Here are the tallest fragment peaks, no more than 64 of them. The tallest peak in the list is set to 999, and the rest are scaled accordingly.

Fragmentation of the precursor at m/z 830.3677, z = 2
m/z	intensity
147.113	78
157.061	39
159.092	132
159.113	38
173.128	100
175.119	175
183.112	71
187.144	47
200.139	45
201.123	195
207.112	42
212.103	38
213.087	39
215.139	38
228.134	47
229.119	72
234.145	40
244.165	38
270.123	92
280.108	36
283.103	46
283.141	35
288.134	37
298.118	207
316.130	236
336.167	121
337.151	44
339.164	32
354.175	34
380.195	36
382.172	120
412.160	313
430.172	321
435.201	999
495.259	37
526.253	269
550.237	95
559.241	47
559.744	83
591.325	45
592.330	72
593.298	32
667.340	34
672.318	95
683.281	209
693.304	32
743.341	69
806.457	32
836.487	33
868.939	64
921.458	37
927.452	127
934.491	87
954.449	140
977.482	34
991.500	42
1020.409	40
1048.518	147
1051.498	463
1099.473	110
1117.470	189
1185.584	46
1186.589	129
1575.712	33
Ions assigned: none
First choice: no confident match
Precursor neutral mass: 1658.721 Da

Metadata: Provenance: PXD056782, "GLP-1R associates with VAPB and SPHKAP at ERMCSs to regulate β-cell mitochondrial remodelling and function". The sample comes from Rattus norvegicus. Anti-FLAG bead pull-down of SNAP/FLAG-hGLP-1R from INS-1 832/3 lysates; on-bead trypsin digestion in 1 M urea, C18 desalting; nano-LC on 75 cm C18 column, 90 min gradient; Q Exactive positive-mode DDA top-12 HCD. Experimental condition: material: beta cell line (insulinoma cells); extract: anti-FLAG co-immunoprecipitate, on-bead tryptic digest. Proteins were subjected to digestion with trypsin. MS instrument: Q Exactive | fragmentation: HCD.